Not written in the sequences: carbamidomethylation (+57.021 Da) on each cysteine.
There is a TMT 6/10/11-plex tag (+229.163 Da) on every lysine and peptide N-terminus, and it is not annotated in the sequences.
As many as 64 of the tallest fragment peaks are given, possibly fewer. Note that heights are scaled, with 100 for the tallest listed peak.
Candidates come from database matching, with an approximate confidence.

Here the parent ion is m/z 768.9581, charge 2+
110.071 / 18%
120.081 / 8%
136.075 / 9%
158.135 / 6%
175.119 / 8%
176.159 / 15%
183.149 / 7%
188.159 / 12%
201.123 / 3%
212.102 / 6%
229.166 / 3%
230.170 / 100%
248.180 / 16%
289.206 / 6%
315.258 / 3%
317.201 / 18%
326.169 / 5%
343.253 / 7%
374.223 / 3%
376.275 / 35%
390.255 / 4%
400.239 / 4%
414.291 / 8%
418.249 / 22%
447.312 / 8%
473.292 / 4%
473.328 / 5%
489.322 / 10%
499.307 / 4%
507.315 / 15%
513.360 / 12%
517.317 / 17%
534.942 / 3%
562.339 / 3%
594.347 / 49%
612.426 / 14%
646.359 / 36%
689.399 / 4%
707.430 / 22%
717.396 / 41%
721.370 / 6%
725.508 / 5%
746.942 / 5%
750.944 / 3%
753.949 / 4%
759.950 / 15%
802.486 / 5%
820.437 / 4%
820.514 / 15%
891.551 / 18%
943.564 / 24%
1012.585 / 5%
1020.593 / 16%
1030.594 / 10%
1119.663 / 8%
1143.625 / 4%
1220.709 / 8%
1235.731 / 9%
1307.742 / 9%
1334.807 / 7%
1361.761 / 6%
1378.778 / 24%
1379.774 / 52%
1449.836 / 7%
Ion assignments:
y(1) +K	376.275
y(2) +M	507.315
y(3) +S	594.347
y(4) +I	707.430
y(5) +L	820.514
y(6) +A	891.551
y(7) +E	1020.593
y(8) +V	1119.663
y(9) +T	1220.709
b(1) +S	317.201
b(2) +T	418.249
b(3) +V	517.317
b(4) +E	646.359
b(5) +A	717.396
b(7) +LI	943.564
b(8) +S	1030.594
b(2)-H2O	400.239
b(3)-H2O	499.307
b(8)-H2O	1012.585
b(9)-H2O	1143.625
a(1)	289.206
a(2)	390.255
a(3)	489.322
a(5)	689.399
parent-H2O^2+	759.950
int(TV)	201.123
cleaved tag	230.170
Ranked matches:
1. STVEALISMK	very strong, 99%
Calculated monoisotopic mass: 1535.8999 Da | Error: +1.2 ppm | Share of listed intensity explained: 61% | Backbone bonds with an ion: 9 of 9 | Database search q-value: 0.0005 | Protein match: Uncharacterized protein (NEMVEDRAFT_v1g112267, A7SBH3) | Residues: 165-174

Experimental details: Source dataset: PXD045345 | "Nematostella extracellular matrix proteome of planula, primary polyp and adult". In terms of species, the sample is from Nematostella vectensis. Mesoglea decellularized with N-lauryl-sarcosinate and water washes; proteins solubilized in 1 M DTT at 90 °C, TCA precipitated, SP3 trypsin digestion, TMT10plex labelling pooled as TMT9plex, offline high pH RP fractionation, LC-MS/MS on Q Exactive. Recorded for this sample: material: decellularized mesoglea (extracellular matrix). The protein sample was treated with trypsin for digestion. MS/MS acquired on Q Exactive.